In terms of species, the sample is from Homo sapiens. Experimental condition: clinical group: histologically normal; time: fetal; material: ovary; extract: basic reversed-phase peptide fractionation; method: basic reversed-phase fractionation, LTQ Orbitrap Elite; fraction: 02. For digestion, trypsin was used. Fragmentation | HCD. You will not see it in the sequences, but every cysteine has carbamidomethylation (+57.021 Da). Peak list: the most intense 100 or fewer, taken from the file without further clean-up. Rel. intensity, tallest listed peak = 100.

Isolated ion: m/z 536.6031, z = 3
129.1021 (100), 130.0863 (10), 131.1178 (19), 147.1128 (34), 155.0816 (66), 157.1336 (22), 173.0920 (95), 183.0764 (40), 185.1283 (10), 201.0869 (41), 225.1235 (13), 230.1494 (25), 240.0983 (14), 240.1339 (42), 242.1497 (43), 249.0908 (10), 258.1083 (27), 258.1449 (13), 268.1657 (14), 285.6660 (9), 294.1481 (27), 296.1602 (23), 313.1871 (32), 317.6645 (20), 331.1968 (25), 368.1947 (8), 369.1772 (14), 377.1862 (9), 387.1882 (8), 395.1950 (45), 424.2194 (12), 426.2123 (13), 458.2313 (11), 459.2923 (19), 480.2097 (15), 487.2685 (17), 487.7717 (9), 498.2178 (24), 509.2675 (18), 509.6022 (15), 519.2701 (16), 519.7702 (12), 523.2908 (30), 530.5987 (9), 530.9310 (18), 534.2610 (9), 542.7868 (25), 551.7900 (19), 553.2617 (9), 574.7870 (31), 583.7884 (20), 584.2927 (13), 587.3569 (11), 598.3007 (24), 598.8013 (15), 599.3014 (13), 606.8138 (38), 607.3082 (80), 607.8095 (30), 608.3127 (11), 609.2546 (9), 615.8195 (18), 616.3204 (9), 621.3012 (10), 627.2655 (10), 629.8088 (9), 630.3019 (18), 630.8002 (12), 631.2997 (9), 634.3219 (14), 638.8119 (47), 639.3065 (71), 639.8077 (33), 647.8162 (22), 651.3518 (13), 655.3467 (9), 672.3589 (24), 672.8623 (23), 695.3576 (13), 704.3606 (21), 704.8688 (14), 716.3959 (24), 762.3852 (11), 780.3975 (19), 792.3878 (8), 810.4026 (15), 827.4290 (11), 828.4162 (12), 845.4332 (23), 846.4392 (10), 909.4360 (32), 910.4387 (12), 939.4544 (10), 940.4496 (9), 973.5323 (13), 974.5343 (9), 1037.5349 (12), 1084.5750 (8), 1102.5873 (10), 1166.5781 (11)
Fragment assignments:
| m/z | ion |
|---|---|
| 147.1128 | y1 |
| 294.1481 | y2 |
| 395.1950 | y3 |
| 523.2908 | y4 |
| 651.3518 | y5 |
| 780.3975 | y6 |
| 909.4360 | y7 |
| 1037.5349 | y8 |
| 519.2701 | y8^2+ |
| 1166.5781 | y9 |
| 583.7884 | y9^2+ |
| 647.8162 | y10^2+ |
| 704.3606 | y11^2+ |
| 201.0869 | b2 |
| 828.4162 | b7 |
| 607.3082 | b10^2+ |
| 129.1021 | y1-18 |
| 130.0863 | y1-17 |
| 230.1494 | y2-64 |
| 331.1968 | y3-64 |
| 377.1862 | y3-18 |
| 459.2923 | y4-64 |
| 634.3219 | y5-17 |
| 317.6645 | y5-17^2+ |
| 716.3959 | y6-64 |
| 762.3852 | y6-18 |
| 845.4332 | y7-64 |
| 973.5323 | y8-64 |
| 487.2685 | y8-64^2+ |
| 551.7900 | y9-64^2+ |
| 574.7870 | y9-18^2+ |
| 615.8195 | y10-64^2+ |
| 638.8119 | y10-18^2+ |
| 639.3065 | y10-17^2+ |
| 672.3589 | y11-64^2+ |
| 695.3576 | y11-18^2+ |
| 183.0764 | b2-18 |
| 296.1602 | b3-18 |
| 424.2194 | b4-18 |
| 553.2617 | b5-18 |
| 810.4026 | b7-18 |
| 939.4544 | b8-18 |
| 534.2610 | b9-18^2+ |
| 598.3007 | b10-18^2+ |
| 173.0920 | a2 |
| 530.5987 | prec-18^3+ |
| 530.9310 | prec-17^3+ |
| 157.1336 | internal AL-28 |
| 185.1283 | internal AL |
| 240.0983 | internal QE-18 |
| 240.1339 | internal EK-18 |
| 242.1497 | internal LQ |
| 249.0908 | internal TM(+15.99) |
| 258.1083 | internal QE |
| 258.1449 | internal EK |
| 313.1871 | internal ALQ |
| 369.1772 | internal EKE-18 |
| 387.1882 | internal EKE |
| 487.7717 | y8-64^2+ isotope |
| 519.7702 | y8^2+ isotope |
| 584.2927 | y9^2+ isotope |
| 598.8013 | b10-18^2+ isotope |
| 599.3014 | b10-18^2+ 2nd isotope |
| 607.8095 | b10^2+ isotope |
| 608.3127 | b10^2+ 2nd isotope |
| 616.3204 | y10-64^2+ isotope |
| 639.8077 | y10-17^2+ isotope |
| 672.8623 | y11-64^2+ isotope |
| 704.8688 | y11^2+ isotope |
| 846.4392 | y7-64 isotope |
| 910.4387 | y7 isotope |
| 940.4496 | b8-18 isotope |
| 974.5343 | y8-64 isotope |
Top candidate: EALQEKEEQKTM(+15.99)K
Conf.: 99%
Runners-up: n/a
PTMs: oxidation on M12 | Precursor error: +0.1 ppm | Explained intensity: 80% | Measured neutral mass: 1606.787 Da